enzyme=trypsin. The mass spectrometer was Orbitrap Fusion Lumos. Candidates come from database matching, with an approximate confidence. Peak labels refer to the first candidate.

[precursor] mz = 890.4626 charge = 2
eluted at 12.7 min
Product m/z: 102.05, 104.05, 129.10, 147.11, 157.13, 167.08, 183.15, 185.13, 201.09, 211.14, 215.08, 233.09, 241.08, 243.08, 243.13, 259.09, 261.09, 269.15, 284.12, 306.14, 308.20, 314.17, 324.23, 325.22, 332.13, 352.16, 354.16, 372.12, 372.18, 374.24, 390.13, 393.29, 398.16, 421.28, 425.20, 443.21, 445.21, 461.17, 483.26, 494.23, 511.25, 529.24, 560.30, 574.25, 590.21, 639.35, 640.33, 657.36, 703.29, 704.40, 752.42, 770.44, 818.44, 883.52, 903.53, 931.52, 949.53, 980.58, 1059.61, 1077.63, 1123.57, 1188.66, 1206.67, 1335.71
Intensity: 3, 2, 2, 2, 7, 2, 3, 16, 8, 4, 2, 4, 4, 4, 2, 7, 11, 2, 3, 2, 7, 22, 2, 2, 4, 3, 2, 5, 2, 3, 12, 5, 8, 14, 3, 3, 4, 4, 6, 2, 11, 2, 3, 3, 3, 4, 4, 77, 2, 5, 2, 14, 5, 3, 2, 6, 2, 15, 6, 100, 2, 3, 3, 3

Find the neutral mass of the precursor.
Applying (m/z − 1.00728) × 2 yields 1778.911 Da.

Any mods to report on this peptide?
No, none.

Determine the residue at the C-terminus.
Lysine, symbol K.

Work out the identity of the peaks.
y1+ +K 147.11, y3+ +NI 374.24, y5+ +GE 560.30, y6+ +P 657.36, y7+ +L 770.44, y8+ +L 883.52, y9+ +P 980.58, y10+ +P 1077.63, y11+ +E 1206.67, y12+ +E 1335.71, b2+ +LA 185.13, b3+ +E 314.17, b4+ +M 445.21, b5+ +E 574.25, b6+ +E 703.29, b10+ 1123.57, y1-H2O+ 129.10, y6-H2O+ 639.35, y6-NH3+ 640.33, y10-H2O+ 1059.61, y11-H2O+ 1188.66, a2+ 157.13, internal-PL-CO 183.15, internal-AE 201.09, internal-PL 211.14, internal-EM-CO 233.09, internal-EE-H2O 241.08, internal-EM-H2O 243.08, internal-EE 259.09, internal-EM 261.09, internal-PGE 284.12, internal-PPL 308.20, internal-PLL 324.23, internal-AEM 332.13, internal-EME-H2O 372.12, internal-EME 390.13, internal-PGEN 398.16, internal-PPLL 421.28, internal-AEME 461.17, internal-PGENI 511.25, imm E 102.05, imm M 104.05

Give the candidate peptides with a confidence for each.
LAEMEEPPLLPGENIK
Probability correct: 99%
Other contenders: -